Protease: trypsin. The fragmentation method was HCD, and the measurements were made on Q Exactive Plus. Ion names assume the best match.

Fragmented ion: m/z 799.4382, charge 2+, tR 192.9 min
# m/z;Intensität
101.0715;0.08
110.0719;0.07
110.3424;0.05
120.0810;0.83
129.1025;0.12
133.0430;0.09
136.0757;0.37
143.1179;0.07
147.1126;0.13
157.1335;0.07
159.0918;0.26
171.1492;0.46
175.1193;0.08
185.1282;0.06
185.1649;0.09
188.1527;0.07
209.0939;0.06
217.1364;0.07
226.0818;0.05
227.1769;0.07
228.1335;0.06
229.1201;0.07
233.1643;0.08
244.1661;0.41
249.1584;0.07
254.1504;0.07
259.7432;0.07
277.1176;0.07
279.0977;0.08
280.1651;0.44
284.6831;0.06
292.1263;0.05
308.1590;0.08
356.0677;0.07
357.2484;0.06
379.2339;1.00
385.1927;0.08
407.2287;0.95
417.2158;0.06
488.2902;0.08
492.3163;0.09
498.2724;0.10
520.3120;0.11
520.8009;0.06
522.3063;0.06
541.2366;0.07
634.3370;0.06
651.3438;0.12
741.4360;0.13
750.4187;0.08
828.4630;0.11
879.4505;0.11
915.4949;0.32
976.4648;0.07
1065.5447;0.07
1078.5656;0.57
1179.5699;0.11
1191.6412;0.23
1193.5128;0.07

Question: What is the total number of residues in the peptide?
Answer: 15 residues in total.

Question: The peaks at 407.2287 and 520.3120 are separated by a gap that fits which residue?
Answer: Difference 113.0833, in line with leucine or isoleucine (L/I) (residue mass 113.0841).

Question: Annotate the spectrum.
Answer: 147.1126 y1, 244.1661 y2, 357.2484 y3, 488.2902 y4, 741.4360 y7, 828.4630 y8, 915.4949 y9, 1078.5656 y10, 1191.6412 y11, 209.0939 b2, 308.1590 b3, 407.2287 b4, 520.3120 b5, 129.1025 y1-H2O, 280.1651 a3, 379.2339 a4, 492.3163 a5, 254.1504 int PGV, 385.1927 int PGVM, 498.2724 int PGVML, 101.0715 Q immonium, 136.0757 Y immonium

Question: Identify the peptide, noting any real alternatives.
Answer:
* (-17.03)-QPVVIYSSPGVMLPK (very high, 99%)

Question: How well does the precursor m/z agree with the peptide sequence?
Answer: Expected m/z 799.4366; deviation +2.1 ppm.

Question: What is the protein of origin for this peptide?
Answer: Carnitine O-acetyltransferase (CRAT, P43155), residues 112 to 126.

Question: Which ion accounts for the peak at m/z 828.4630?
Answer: mz=828.4630; ion=y8; description=the last 8 residues (SPGVMLPK), charge 1+

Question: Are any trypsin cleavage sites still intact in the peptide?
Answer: Zero missed sites.